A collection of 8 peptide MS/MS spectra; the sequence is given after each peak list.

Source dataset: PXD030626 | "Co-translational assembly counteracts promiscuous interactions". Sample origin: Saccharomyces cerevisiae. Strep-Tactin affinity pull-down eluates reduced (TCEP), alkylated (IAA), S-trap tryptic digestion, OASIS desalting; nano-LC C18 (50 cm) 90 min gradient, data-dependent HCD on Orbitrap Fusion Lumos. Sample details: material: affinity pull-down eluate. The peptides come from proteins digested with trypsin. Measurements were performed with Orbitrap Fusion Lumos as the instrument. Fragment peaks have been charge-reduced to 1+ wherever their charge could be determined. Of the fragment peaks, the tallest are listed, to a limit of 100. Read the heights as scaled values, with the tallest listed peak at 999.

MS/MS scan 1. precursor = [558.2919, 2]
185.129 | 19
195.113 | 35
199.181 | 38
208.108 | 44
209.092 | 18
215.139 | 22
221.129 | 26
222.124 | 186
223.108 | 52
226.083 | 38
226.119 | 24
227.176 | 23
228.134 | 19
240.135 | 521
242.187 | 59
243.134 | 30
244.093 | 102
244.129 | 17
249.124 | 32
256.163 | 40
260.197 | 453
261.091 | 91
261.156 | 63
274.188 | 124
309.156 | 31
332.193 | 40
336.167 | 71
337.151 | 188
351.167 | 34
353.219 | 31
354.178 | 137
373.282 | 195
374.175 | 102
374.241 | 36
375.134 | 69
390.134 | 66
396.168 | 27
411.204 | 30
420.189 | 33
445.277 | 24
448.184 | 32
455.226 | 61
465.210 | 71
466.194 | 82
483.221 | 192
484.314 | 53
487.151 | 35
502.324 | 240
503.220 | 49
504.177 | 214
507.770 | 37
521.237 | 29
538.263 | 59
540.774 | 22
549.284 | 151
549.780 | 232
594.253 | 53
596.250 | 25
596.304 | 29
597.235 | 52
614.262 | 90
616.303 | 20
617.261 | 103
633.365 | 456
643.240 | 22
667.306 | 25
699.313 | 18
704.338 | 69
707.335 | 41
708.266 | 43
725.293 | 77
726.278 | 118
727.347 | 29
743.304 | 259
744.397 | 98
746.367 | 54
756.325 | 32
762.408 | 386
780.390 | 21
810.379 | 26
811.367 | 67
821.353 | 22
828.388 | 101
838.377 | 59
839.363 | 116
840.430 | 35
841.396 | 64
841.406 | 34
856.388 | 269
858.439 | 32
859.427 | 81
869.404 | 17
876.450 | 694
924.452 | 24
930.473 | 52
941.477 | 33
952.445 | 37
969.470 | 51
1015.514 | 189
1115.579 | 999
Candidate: [-17.0265]-QKNEMEILK
Assignment confidence: 0.99
Modified residues: cyclisation to pyroglutamate on the N-terminus
Identified fragments: {"internal IL-CO": 199.181, "internal EI-CO": 215.139, "b2-H2O": 222.124, "b2-NH3": 223.108, "internal NE-H2O": 226.083, "internal IL": 227.176, "b2": 240.135, "y2-H2O": 242.187, "internal EI": 243.134, "internal NE": 244.093, "y2": 260.197, "internal EM": 261.091, "b3-H2O": 336.167, "b3-NH3": 337.151, "b3": 354.178, "y3": 373.282, "internal MEI": 374.175, "internal NEM": 375.134, "internal EME": 390.134, "b7-NH3²⁺": 420.189, "a4": 455.226, "b4-H2O": 465.210, "b4-NH3": 466.194, "b4": 483.221, "y4-H2O": 484.314, "y4": 502.324, "internal EMEI": 503.220, "internal NEME": 504.177, "prec-H2O²⁺": 549.284, "prec-NH3²⁺": 549.780, "b5-H2O": 596.250, "b5-NH3": 597.235, "b5": 614.262, "y5": 633.365, "b6-H2O": 725.293, "b6-NH3": 726.278, "b6": 743.304, "y6-H2O": 744.397, "y6": 762.408, "a7": 828.388, "b7-H2O": 838.377, "b7-NH3": 839.363, "b7": 856.388, "y7-H2O": 858.439, "y7-NH3": 859.427, "y7": 876.450, "a8": 941.477, "b8-NH3": 952.445, "b8": 969.470, "prec": 1115.579}

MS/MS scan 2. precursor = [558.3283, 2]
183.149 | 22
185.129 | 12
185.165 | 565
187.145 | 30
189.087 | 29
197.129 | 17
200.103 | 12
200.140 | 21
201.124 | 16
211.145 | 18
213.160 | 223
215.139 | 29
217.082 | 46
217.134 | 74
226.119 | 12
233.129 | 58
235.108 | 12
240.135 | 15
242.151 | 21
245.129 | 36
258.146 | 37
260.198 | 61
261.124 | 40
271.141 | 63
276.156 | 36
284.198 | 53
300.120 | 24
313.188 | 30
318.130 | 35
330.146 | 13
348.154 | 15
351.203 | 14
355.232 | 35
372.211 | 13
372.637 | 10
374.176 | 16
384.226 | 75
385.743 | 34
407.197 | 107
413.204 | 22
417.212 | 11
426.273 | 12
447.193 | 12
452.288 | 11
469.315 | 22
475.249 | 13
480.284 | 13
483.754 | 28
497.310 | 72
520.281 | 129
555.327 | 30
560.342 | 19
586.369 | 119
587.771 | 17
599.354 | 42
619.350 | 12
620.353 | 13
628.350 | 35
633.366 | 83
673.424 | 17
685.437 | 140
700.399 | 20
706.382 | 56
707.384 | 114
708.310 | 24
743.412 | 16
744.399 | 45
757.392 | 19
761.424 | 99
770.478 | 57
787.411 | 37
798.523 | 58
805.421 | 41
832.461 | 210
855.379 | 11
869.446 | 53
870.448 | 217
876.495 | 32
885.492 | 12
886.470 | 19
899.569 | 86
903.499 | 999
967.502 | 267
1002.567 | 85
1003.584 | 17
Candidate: LVAAQLLMEK
Assignment confidence: 0.99
Modified residues: none
Identified fragments: {"a2": 185.165, "internal AQ": 200.103, "b2": 213.160, "internal QL": 242.151, "y2-H2O": 258.146, "internal AAQ": 271.141, "y2": 276.156, "b3": 284.198, "internal AQL": 313.188, "b4": 355.232, "y6-H2O²⁺": 372.211, "internal LME": 374.176, "internal AAQL": 384.226, "y3": 407.197, "internal AQLL": 426.273, "y4": 520.281, "y5": 633.366, "y6-H2O": 743.412, "y6-NH3": 744.399, "y6": 761.424, "y7": 832.461, "y8-H2O": 885.492, "y8-NH3": 886.470, "y8": 903.499, "y9": 1002.567}

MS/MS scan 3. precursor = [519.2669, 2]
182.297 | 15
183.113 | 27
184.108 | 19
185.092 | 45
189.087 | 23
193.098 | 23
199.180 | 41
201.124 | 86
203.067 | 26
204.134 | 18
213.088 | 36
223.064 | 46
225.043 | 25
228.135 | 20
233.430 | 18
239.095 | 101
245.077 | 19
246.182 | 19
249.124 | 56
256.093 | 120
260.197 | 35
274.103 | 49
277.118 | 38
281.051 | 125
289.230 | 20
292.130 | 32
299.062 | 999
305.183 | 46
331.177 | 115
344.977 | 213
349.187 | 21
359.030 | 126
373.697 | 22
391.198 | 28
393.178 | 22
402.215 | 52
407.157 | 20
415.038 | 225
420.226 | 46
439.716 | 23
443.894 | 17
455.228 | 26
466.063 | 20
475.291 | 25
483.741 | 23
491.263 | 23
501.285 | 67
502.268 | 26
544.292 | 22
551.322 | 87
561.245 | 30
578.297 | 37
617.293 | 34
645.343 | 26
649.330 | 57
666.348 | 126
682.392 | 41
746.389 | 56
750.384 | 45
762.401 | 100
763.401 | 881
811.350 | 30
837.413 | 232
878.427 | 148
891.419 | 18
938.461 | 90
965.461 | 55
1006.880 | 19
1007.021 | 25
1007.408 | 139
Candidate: VTSTASWTGK
Assignment confidence: 0.90
Modified residues: none
Identified fragments: {"b2-H2O": 183.113, "b2": 201.124, "y2": 204.134, "y3": 305.183, "y4": 491.263, "y5": 578.297, "y6": 649.330, "y7": 750.384, "y8": 837.413, "b9": 891.419, "y9": 938.461}

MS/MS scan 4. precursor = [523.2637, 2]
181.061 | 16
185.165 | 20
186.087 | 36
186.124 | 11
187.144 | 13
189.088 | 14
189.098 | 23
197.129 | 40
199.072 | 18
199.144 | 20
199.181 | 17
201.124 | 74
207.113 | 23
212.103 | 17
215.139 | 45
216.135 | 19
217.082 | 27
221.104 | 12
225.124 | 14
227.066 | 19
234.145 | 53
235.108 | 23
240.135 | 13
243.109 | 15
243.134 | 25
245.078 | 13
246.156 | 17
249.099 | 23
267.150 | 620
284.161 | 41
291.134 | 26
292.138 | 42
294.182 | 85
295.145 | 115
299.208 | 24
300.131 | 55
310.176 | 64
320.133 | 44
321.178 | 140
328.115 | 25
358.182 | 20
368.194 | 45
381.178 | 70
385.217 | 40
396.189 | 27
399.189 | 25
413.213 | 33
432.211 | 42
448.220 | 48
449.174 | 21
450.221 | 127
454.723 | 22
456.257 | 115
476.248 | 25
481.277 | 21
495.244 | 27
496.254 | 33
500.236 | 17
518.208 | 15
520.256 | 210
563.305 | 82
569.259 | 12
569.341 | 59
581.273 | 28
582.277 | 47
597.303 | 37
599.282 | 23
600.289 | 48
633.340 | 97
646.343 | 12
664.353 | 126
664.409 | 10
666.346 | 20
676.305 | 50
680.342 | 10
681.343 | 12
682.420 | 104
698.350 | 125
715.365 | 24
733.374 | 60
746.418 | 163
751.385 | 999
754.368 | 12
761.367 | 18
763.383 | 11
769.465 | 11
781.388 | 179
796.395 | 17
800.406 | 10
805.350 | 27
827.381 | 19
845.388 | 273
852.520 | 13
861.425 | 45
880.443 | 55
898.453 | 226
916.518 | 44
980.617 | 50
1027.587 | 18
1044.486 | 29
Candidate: FFSTIESSK
Assignment confidence: 0.99
Modified residues: none
Identified fragments: {"internal TI-CO": 187.144, "internal ST": 189.088, "internal TI-H2O": 197.129, "internal ES-H2O": 199.072, "internal FS-CO": 207.113, "internal TI": 215.139, "y2-H2O": 216.135, "internal ES": 217.082, "internal IE-H2O": 225.124, "y2": 234.145, "internal FS": 235.108, "internal IE": 243.134, "a2": 267.150, "b2": 295.145, "y3": 321.178, "y4-H2O": 432.211, "y4": 450.221, "y5": 563.305, "y6-H2O": 646.343, "y6": 664.353, "y7-H2O": 733.374, "y7": 751.385, "y8-H2O": 880.443, "y8": 898.453}

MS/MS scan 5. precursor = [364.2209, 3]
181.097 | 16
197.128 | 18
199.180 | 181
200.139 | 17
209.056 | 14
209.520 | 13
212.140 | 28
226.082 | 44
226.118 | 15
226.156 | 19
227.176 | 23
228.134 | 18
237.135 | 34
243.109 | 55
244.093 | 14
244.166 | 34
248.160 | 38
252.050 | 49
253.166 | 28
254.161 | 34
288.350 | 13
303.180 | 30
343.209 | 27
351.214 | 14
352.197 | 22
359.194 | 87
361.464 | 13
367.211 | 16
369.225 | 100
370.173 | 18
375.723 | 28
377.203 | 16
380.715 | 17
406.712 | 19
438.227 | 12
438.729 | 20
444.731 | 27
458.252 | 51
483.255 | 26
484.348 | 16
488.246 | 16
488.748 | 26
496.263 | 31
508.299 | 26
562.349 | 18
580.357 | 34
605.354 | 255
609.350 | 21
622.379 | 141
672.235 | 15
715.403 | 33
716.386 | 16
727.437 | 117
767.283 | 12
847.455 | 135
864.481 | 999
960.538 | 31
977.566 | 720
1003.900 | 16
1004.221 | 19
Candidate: LINQPRPPR
Assignment confidence: 0.99
Modified residues: none
Identified fragments: {"a2": 199.180, "internal IN-CO": 200.139, "internal QP": 226.118, "b2": 227.176, "internal IN": 228.134, "internal NQ": 243.109, "y2-H2O": 254.161, "y5-NH3²⁺": 303.180, "y3-H2O": 351.214, "y3-NH3": 352.197, "y6-NH3²⁺": 367.211, "y3": 369.225, "y6²⁺": 375.723, "internal NQPR": 496.263, "y4-NH3": 508.299, "y5-NH3": 605.354, "y5": 622.379, "y7-NH3": 847.455, "y7": 864.481, "y8-NH3": 960.538, "y8": 977.566}

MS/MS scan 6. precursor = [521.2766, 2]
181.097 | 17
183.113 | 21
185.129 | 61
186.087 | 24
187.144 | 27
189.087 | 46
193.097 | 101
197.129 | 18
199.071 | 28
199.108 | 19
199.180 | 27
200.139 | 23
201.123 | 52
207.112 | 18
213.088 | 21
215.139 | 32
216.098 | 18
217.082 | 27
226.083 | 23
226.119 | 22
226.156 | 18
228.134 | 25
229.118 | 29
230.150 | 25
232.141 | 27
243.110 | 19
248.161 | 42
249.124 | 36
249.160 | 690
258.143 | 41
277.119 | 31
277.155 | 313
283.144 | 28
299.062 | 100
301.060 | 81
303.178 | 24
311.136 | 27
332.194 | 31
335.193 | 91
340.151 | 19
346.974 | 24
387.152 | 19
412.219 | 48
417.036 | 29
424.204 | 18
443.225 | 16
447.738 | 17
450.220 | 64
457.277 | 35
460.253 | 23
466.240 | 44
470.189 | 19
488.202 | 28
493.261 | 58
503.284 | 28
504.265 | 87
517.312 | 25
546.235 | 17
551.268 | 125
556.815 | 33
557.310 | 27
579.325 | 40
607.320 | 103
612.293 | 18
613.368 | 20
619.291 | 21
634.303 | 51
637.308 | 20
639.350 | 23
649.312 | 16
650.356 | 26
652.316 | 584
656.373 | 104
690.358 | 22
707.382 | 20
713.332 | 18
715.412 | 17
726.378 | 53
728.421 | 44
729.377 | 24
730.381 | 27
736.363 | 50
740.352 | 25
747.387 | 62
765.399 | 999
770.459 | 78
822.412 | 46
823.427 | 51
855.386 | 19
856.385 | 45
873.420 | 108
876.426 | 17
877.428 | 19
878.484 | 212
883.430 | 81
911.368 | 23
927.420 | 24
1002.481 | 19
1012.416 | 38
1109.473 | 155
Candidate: YLITTDSTK
Assignment confidence: 0.99
Modified residues: none
Identified fragments: {"internal IT-CO": 187.144, "internal ST": 189.087, "internal IT-H2O": 197.129, "internal TD-H2O": 199.071, "internal IT": 215.139, "internal TD": 217.082, "y2-H2O": 230.150, "y2": 248.161, "a2": 249.160, "b2": 277.155, "y3": 335.193, "y4": 450.220, "y5": 551.268, "y6-H2O": 634.303, "y6": 652.316, "y7-H2O": 747.387, "y7": 765.399, "b8-H2O": 877.428, "y8": 878.484}

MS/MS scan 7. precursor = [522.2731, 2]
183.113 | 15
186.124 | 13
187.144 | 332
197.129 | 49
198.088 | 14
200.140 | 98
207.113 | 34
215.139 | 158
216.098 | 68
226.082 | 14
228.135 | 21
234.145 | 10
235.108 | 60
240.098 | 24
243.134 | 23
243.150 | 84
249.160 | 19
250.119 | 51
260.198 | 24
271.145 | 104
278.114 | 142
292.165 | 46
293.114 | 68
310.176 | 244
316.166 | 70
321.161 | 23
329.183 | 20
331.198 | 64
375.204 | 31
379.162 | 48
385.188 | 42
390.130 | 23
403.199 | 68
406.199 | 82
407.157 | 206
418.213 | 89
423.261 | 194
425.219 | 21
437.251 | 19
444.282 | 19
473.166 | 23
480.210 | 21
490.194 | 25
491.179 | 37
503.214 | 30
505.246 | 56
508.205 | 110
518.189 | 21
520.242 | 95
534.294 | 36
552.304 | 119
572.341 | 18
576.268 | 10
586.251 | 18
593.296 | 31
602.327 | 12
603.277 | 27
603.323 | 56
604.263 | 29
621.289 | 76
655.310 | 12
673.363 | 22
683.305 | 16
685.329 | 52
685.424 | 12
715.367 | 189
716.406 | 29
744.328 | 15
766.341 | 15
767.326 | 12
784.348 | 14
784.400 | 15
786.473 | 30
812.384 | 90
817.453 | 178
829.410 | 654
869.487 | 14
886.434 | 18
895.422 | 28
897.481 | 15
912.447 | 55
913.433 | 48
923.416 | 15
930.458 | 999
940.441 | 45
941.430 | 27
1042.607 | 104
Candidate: ITNYELYK
Assignment confidence: 0.99
Modified residues: none
Identified fragments: {"a2": 187.144, "b2-H2O": 197.129, "internal TN-H2O": 198.088, "b2": 215.139, "internal TN": 216.098, "internal EL": 243.134, "internal NY-CO": 250.119, "internal NY": 278.114, "y2-H2O": 292.165, "internal YE": 293.114, "y2": 310.176, "b3": 329.183, "internal TNY": 379.162, "y6-H2O²⁺": 406.199, "internal NYE": 407.157, "y3": 423.261, "internal TNYE": 508.205, "internal NYEL": 520.242, "y4-H2O": 534.294, "y4": 552.304, "a5": 593.296, "b5-H2O": 603.277, "b5-NH3": 604.263, "b5": 621.289, "y5": 715.367, "y6-NH3": 812.384, "y6": 829.410, "y7-H2O": 912.447, "y7-NH3": 913.433, "y7": 930.458}

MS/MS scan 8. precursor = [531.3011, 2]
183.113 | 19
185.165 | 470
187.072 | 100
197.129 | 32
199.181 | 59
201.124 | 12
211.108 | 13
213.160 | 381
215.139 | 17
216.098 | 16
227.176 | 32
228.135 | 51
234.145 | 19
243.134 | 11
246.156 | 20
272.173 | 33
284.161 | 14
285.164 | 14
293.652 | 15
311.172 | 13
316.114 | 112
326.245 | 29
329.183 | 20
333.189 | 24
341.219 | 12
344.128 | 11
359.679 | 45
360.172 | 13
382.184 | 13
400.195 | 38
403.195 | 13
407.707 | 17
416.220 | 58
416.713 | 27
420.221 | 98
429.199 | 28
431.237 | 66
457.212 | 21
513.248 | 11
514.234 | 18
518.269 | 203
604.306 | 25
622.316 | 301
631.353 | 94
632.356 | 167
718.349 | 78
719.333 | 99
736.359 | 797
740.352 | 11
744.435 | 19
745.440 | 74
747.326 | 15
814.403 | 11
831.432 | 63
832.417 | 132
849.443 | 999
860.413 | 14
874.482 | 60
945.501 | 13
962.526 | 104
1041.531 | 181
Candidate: VLLNTTSSAR
Assignment confidence: 0.99
Modified residues: none
Identified fragments: {"a2": 185.165, "internal LL-CO": 199.181, "b2": 213.160, "internal NT": 216.098, "internal LL": 227.176, "internal LN": 228.135, "y2": 246.156, "internal LNT-H2O": 311.172, "b3": 326.245, "internal LNT": 329.183, "y3": 333.189, "internal LLN": 341.219, "y7-H2O²⁺": 359.679, "y7-NH3²⁺": 360.172, "y4-NH3": 403.195, "y8-H2O²⁺": 416.220, "y8-NH3²⁺": 416.713, "y4": 420.221, "y6-H2O": 604.306, "y6": 622.316, "y7-H2O": 718.349, "y7-NH3": 719.333, "y7": 736.359, "y8-H2O": 831.432, "y8-NH3": 832.417, "y8": 849.443, "y9-NH3": 945.501, "y9": 962.526}